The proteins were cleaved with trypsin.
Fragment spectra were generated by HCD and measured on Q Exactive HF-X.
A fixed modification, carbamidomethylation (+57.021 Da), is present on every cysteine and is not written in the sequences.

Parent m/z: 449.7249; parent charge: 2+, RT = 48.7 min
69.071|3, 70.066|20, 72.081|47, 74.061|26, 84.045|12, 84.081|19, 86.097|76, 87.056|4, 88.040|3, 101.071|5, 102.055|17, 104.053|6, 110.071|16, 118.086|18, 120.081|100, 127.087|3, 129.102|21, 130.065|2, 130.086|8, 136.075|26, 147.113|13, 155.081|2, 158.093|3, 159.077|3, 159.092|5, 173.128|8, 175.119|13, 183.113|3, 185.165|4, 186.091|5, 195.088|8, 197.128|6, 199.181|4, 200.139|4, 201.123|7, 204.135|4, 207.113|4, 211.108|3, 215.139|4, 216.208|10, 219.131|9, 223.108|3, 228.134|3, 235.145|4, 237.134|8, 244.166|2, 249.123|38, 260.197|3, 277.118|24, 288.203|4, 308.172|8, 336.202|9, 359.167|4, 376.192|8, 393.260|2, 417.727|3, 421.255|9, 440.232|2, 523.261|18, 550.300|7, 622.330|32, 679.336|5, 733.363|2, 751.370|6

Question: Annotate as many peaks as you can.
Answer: 72.081 [imm(V)], 84.045 [imm(E-H2O)], 87.056 [imm(N)], 102.055 [imm(E)], 120.081 [imm(F)], 158.093 [y1-NH3], 175.119 [y1], 249.123 [a2], 277.118 [b2], 359.167 [y3-NH3], 622.330 [y5], 733.363 [y6-H2O], 751.370 [y6]

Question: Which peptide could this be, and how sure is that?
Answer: FEVFNSR
Chance of being right: 99%

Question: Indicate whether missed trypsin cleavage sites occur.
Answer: None were missed.